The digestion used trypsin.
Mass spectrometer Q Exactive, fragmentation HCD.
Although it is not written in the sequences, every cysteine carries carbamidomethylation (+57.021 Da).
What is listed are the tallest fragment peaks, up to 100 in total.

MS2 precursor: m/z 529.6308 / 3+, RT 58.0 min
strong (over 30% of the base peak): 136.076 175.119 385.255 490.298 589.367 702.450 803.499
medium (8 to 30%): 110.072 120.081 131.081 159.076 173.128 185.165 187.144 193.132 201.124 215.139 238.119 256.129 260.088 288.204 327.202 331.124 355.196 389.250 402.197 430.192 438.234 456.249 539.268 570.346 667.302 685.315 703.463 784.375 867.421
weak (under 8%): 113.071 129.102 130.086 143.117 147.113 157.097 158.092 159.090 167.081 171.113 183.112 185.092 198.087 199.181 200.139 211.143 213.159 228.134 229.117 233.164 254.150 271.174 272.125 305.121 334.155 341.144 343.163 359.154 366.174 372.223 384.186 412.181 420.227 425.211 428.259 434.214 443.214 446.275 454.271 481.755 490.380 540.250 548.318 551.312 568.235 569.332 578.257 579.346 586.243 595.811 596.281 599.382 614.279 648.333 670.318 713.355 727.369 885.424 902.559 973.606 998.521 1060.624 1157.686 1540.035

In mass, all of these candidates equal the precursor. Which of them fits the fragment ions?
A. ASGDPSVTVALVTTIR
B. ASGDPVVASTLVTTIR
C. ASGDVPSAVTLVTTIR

Answer: C, ASGDVPSAVTLVTTIR. Tally of matched b and y ions: 12 for A, 13 for B and 20 for C.

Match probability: 99%
Peak labels: 131.081 a2; 143.117 int. AV-CO; 157.097 int. PS-CO; 158.092 y1-NH3; 159.076 b2; 167.081 int. PS-H2O; 171.113 int. AV; 173.128 int. VT-CO; 175.119 y1; 183.112 int. VT-H2O; 185.092 int. PS; 185.165 int. LV-CO; 187.144 int. TL-CO; 198.087 b3-H2O; 201.124 int. VT; 213.159 int. LV; 215.139 int. TL; 238.119 int. PSA-H2O; 256.129 int. PSA; 260.088 int. SGD; 271.174 y2-NH3; 272.125 int. GDV; 288.204 y2; 331.124 b4; 355.196 int. VPSA; 359.154 int. SGDV; 372.223 y3-NH3; 389.250 y3; 402.197 a5; 412.181 b5-H2O; 430.192 b5; 490.298 y4; 569.332 int. PSAVTL; 570.346 y11-H2O++; 579.346 y11++; 589.367 y5; 614.279 b7; 667.302 b8-H2O; 685.315 b8; 702.450 y6; 784.375 b9; 803.499 y7; 867.421 b10-H2O; 885.424 b10; 902.559 y8; 973.606 y9; 998.521 b11; 1060.624 y10; 1157.686 y11